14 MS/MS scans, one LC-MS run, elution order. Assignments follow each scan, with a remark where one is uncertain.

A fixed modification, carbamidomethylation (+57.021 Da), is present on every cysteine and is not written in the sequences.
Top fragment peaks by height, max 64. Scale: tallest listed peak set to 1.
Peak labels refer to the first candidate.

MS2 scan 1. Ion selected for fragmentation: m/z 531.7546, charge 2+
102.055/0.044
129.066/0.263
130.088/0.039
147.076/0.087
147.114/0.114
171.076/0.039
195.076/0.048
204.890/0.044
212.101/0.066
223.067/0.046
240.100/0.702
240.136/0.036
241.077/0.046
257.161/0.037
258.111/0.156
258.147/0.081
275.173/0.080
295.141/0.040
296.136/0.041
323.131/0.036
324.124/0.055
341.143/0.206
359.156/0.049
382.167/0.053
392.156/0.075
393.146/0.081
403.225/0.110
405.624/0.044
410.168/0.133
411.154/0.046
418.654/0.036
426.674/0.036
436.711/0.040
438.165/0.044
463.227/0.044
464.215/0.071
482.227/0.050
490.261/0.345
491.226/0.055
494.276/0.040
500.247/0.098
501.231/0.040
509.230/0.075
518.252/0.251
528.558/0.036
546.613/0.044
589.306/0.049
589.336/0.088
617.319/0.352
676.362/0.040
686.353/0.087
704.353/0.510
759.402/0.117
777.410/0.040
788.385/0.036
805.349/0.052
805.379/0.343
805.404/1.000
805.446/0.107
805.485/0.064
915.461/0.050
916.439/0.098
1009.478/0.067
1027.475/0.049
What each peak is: y1 (147.11), y2 (275.17), y4 (403.23), y5 (518.25), y6 (617.32), y7 (704.35), y8 (805.40), b2 (258.11), b3 (359.16), y1-NH3 (130.09), y2-H2O (257.16), y2-NH3 (258.15), y5-H2O (500.25), y5-NH3 (501.23), y7-H2O (686.35), y8-NH3 (788.39), y9-H2O (915.46), y9-NH3 (916.44), b2-H2O (240.10), b3-H2O (341.14), a1 (102.06), internal-GA (129.07)
Assignment: EQTSVS(fo)GAQK
Estimated confidence: 80%
Other possibilities: EQTS(fo)VSGAQK (prob. 10%)
The peaks do not settle the modification site.

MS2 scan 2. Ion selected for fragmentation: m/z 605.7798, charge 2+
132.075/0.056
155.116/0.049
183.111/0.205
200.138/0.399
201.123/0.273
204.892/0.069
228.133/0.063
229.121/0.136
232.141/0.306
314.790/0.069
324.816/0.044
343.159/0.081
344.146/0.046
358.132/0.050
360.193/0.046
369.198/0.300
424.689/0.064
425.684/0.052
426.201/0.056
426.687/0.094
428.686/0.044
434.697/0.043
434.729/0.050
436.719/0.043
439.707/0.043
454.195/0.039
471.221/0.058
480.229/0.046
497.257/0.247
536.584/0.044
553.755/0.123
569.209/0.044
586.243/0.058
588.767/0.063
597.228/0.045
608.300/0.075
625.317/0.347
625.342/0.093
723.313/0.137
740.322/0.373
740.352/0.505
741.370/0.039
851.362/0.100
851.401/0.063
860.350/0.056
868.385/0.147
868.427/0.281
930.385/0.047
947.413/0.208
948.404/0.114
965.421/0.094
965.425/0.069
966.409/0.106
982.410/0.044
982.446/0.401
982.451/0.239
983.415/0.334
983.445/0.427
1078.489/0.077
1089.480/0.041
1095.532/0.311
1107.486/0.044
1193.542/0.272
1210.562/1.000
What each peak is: y2 (232.14), y3 (369.20), y4 (497.26), y5 (625.32), y6 (740.35), y7 (868.39), y7++ (434.70), y8 (982.45), y9 (1095.53), b2 (229.12), b3 (343.16), b4 (471.22), b5 (586.24), y4-NH3 (480.23), y5-NH3 (608.30), y6-NH3 (723.31), y7-NH3 (851.36), y8-NH3 (965.42), y9-NH3 (1078.49), b4-NH3 (454.20), b5-NH3 (569.21), a2 (201.12), p (1210.56), internal-LN-CO (200.14), internal-LN (228.13), y8 13C (983.45)
Assignment: N(deam)LNQDQQHGR
Estimated confidence: 95%
Share of listed intensity explained: 60%; Order not fixed by the main ion series: G9-R10

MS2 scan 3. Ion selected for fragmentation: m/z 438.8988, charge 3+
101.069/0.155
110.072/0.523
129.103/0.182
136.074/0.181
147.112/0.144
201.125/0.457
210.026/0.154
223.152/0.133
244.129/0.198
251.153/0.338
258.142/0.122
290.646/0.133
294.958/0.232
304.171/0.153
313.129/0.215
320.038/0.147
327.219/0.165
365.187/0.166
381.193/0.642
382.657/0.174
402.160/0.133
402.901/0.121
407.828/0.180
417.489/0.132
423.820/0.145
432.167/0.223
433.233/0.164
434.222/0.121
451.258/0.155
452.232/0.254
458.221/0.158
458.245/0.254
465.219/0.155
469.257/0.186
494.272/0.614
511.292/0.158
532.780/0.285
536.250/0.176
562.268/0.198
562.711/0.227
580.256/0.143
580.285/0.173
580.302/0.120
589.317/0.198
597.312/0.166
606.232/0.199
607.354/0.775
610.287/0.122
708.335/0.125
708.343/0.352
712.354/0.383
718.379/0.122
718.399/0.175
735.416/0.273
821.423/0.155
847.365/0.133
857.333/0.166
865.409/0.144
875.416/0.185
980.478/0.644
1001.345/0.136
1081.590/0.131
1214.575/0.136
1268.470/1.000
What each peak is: y1 (147.11), y2 (244.13), y3 (381.19), y4 (494.27), y5 (607.35), y6 (735.42), y10++ (532.78), y11++ (589.32), b2 (251.15), b4 (365.19), b5 (452.23), b6 (580.29), b6++ (290.65), b7 (708.34), b8 (821.42), y1-H2O (129.10), y6-NH3 (718.38), b5-H2O (434.22), b6-H2O (562.27), a2 (223.15), p-NH3+++ (433.23), H immonium (110.07)
Assignment: HLGGSQQLLHN(-nh3)K
Estimated confidence: 75%

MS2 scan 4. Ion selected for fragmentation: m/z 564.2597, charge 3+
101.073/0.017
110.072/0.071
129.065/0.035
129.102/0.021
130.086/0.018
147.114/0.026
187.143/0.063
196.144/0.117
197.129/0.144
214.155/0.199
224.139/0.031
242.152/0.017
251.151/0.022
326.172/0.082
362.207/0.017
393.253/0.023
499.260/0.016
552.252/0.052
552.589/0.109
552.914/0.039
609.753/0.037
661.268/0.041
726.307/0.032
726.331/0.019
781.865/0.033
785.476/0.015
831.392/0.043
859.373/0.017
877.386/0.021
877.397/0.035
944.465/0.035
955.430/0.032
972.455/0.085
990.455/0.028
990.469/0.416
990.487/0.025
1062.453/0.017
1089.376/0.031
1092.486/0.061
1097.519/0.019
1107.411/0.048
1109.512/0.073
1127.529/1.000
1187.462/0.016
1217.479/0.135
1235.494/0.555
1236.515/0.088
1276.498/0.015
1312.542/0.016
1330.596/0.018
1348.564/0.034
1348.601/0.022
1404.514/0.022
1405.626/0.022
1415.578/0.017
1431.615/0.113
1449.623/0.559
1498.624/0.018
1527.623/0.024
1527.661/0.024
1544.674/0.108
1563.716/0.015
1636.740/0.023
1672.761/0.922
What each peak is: y1 (147.11), y3 (362.21), y4 (499.26), y10 (1235.49), y11 (1348.56), y12 (1449.62), y13++ (781.87), b2 (242.15), b13 (1544.67), y1-H2O (129.10), y1-NH3 (130.09), y10-H2O (1217.48), y10-NH3++ (609.75), y11-H2O (1330.60), y12-H2O (1431.62), b2-H2O (224.14), b3-NH3 (326.17), b11-NH3 (1312.54), b13-NH3 (1527.62), a1 (101.07), a2 (214.16), H immonium (110.07)
Assignment: QITIPSQEQEHSQK with a calcium ion in place of two protons (+37.947 Da) (unlocalised)
Estimated confidence: 90%

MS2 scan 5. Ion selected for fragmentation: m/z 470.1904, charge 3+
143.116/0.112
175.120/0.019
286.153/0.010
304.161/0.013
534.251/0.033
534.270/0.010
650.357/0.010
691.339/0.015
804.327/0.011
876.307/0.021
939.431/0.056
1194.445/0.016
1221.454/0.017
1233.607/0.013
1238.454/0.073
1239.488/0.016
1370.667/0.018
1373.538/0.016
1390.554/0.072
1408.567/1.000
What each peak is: y1 (175.12), y2 (304.16), y10 (1238.45), y2-H2O (286.15), y10-NH3 (1221.45), a2 (143.12), p (1408.57)
Assignment: GISSQYSNTEER with a calcium ion in place of two protons (+37.947 Da); the site is not settled
Estimated confidence: 40%

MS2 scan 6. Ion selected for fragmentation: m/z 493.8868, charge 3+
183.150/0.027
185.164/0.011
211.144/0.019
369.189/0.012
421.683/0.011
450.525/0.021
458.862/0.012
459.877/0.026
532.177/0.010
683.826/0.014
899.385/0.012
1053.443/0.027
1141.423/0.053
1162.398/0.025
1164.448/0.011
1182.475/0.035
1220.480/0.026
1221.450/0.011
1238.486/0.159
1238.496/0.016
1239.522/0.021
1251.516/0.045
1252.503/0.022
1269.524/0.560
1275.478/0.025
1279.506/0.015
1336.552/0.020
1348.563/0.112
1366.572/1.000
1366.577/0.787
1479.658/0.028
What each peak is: no ion series assigned
Assignment: no reliable match

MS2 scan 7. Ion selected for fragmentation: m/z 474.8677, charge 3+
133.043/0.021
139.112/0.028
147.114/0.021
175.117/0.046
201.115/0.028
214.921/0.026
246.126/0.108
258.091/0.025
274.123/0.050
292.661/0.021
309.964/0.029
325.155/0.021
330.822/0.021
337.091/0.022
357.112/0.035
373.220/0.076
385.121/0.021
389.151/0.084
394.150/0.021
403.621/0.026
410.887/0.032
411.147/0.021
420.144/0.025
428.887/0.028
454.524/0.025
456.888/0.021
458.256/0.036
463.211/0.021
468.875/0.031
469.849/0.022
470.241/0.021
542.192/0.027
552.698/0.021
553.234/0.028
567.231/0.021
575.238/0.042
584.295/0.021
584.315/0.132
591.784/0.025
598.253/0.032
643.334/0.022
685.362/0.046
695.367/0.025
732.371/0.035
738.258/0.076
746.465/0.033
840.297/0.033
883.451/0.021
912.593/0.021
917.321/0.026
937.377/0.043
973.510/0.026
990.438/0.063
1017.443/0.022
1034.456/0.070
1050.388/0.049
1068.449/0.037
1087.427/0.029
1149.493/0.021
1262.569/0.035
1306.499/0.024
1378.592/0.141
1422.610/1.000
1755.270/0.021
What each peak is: y1 (175.12), y3 (373.22), y5 (584.32), y5++ (292.66), y6 (685.36), y9 (1034.46), y10 (1149.49), y10++ (575.24), y11 (1262.57), b2 (274.12), b3 (389.15), b9 (1050.39), y4-NH3 (470.24), y9-NH3 (1017.44), a1 (133.04), a2 (246.13)
Assignment: CLDPVDTPNPTR and a calcium ion in place of two protons (+37.947 Da), position not fixed by the fragments
Estimated confidence: 90%

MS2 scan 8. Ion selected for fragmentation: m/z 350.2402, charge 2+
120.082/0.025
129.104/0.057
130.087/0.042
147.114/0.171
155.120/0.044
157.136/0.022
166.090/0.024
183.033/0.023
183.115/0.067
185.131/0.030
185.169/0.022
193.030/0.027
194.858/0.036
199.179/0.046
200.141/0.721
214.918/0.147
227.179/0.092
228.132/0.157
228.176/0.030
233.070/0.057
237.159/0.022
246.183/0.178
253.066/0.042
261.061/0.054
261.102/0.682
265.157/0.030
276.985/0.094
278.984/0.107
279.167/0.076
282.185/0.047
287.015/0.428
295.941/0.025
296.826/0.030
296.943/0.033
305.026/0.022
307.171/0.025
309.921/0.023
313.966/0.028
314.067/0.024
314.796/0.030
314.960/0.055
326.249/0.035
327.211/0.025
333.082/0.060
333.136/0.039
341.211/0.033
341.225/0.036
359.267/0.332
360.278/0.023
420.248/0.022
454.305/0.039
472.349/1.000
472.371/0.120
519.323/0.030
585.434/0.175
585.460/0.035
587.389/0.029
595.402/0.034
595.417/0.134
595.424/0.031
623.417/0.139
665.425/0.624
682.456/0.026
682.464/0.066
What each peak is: y1 (147.11), y2 (246.18), y3 (359.27), y4 (472.35), b4 (341.23), b5 (454.31), y1-H2O (129.10), y1-NH3 (130.09), a3 (200.14)
Assignment: AGVLIVK
Estimated confidence: 90%
Share of listed intensity explained: 37%; Order not fixed by the main ion series: A1-V3

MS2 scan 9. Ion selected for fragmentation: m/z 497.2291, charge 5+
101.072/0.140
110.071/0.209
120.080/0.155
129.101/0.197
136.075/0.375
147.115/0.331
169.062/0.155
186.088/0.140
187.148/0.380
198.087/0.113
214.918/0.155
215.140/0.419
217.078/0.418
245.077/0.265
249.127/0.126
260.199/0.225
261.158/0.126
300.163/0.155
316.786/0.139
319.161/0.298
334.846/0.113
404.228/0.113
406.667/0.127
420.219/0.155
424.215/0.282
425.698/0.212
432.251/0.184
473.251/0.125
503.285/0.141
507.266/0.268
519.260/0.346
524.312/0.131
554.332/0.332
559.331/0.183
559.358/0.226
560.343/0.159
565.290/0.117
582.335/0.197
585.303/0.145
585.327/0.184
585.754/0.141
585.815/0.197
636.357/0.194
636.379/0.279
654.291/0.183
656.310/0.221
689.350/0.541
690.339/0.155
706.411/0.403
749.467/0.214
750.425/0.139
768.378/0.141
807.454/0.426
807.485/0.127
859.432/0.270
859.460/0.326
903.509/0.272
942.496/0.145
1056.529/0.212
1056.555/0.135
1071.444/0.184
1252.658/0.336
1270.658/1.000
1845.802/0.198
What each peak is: y3 (404.23), y4 (519.26), y5 (656.31), y9 (1071.44), y10++ (585.75), y11++ (654.29), b4 (420.22), b5 (507.27), y15-NH3 (1845.80), Q immonium (101.07), H immonium (110.07), F immonium (120.08), Y immonium (136.08)
Assignment: KGSFSIQYTYHVDANDHDQTR
Estimated confidence: 90%
Share of listed intensity explained: 18%; Order not fixed by the main ion series: K1-F4, I6-Y10, D13-D16, Q19-R21

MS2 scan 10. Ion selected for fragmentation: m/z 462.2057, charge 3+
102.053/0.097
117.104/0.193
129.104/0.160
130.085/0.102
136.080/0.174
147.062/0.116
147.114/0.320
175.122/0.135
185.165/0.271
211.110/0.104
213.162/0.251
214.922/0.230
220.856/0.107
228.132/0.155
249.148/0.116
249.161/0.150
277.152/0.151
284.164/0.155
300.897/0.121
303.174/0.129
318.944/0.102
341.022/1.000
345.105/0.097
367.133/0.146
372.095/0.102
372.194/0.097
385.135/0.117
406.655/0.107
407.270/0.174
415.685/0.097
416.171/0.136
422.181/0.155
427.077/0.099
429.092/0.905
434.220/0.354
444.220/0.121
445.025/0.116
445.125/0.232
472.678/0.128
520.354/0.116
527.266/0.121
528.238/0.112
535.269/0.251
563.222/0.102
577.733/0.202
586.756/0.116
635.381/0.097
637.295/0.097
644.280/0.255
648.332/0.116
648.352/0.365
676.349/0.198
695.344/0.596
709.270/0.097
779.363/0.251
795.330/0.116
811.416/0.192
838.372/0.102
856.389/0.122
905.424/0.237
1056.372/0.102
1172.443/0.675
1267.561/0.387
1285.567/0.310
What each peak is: y1 (175.12), y2 (303.17), y3 (434.22), y5 (676.35), y7++ (472.68), y9 (1172.44), b2 (213.16), b6 (709.27), y8-NH3 (1056.37), y9-H2O++ (577.73), a2 (185.17)
Assignment: VLVEDDEIMQR with a calcium ion in place of two protons (+37.947 Da) (unlocalised)
Estimated confidence: 90%

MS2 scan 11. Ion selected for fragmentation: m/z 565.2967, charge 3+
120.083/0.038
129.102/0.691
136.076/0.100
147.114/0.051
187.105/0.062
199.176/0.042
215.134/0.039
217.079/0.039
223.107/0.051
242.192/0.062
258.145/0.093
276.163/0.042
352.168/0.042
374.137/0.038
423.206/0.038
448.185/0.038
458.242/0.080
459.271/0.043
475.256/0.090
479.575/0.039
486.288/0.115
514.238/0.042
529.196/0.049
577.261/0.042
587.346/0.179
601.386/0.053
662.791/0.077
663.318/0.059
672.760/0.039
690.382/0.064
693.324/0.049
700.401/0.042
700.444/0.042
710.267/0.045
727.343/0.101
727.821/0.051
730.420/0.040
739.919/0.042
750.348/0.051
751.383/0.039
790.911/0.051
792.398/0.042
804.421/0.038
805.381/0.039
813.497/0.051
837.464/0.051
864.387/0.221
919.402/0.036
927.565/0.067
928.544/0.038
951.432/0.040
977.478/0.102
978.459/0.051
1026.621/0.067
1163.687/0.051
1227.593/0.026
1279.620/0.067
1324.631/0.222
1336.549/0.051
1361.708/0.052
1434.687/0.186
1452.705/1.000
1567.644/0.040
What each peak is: y1 (147.11), y8 (951.43), y10 (1227.59), y12 (1452.71), y13++ (790.91), b12 (1434.69), y1-H2O (129.10), Y immonium (136.08)
Assignment: LKPQYLEELPGQLK plus a calcium ion in place of two protons (+37.947 Da), site not determined
Estimated confidence: 30%

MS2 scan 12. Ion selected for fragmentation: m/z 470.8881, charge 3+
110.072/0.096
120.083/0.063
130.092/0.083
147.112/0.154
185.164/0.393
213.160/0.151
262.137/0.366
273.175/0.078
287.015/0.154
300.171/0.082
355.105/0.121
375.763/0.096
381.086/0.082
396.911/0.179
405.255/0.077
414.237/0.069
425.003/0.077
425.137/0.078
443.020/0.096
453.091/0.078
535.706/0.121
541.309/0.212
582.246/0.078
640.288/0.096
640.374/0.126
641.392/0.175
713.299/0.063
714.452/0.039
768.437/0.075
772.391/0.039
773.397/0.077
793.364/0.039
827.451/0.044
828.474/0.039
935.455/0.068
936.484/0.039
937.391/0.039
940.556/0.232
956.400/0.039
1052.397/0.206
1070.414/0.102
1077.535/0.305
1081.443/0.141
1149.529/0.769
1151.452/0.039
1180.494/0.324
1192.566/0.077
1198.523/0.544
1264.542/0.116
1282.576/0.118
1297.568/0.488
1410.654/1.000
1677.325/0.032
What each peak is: y1 (147.11), y2 (262.14), y9 (1198.52), y10 (1297.57), b2 (213.16), b6 (793.36), b9 (1149.53), b10 (1264.54), y8-H2O (1081.44), y9-H2O (1180.49), y10-H2O++ (640.29), a2 (185.16), p (1410.65)
Assignment: LVVEWQLQDDK + a calcium ion in place of two protons (+37.947 Da) (site open)
Estimated confidence: 70%

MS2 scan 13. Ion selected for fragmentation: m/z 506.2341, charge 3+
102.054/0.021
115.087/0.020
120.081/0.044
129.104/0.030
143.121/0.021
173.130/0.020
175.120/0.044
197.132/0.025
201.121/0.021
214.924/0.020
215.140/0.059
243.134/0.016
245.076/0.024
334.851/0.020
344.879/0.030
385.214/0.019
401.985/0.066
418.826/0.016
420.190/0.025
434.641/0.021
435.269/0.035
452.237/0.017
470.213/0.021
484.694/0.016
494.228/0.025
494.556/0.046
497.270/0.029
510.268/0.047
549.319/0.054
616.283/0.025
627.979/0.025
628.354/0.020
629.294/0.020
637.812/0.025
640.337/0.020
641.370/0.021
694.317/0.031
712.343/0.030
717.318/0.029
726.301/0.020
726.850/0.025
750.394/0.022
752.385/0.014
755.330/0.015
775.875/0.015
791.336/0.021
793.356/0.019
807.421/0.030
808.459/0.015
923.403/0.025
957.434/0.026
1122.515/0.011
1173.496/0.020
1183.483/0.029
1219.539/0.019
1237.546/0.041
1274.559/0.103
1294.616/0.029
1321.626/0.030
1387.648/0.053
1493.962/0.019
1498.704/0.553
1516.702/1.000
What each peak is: y1 (175.12), y3 (435.27), y4 (549.32), y7 (957.43), y10 (1274.56), y11 (1387.65), y11++ (694.32), b2 (243.13), y7-H2O++ (470.21), a1 (102.05), a2 (215.14), F immonium (120.08)
Assignment: ELTSELQENFIR and a calcium ion in place of two protons (+37.947 Da), position not fixed by the fragments
Estimated confidence: 45%

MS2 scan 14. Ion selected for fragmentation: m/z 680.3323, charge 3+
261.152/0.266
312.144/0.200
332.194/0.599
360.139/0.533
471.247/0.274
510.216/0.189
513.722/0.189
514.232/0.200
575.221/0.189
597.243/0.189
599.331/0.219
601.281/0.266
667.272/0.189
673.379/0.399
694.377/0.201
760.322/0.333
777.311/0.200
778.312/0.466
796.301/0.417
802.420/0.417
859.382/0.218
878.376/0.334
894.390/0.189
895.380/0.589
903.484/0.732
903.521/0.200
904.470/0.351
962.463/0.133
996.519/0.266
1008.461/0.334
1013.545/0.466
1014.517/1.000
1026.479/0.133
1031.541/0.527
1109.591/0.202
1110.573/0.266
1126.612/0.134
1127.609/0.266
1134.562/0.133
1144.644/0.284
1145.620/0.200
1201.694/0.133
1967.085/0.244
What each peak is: y2 (261.15), y3 (332.19), y6 (673.38), y7 (802.42), y8 (903.48), y9 (1031.54), b8 (796.30), b9 (895.38), b10 (1008.46), y9-H2O (1013.55), y9-NH3 (1014.52), y10-H2O (1126.61), y10-NH3 (1127.61), b8-H2O (778.31), internal-TEE (360.14), internal-EELV (471.25)
Assignment: Q(deam)GGSQSSYVLQTEELVANK
Estimated confidence: 60%
Other possibilities: QGGSQ(deam)SSYVLQTEELVANK (prob. 25%)
The peaks do not settle the modification site.

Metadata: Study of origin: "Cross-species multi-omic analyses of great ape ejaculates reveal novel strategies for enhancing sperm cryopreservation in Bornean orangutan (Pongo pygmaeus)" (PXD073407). The study's record names Pan troglodytes and Pongo pygmaeus. Experimental condition: material: seminal plasma. Protein cleavage by trypsin. Mass spectrometer: Orbitrap Fusion.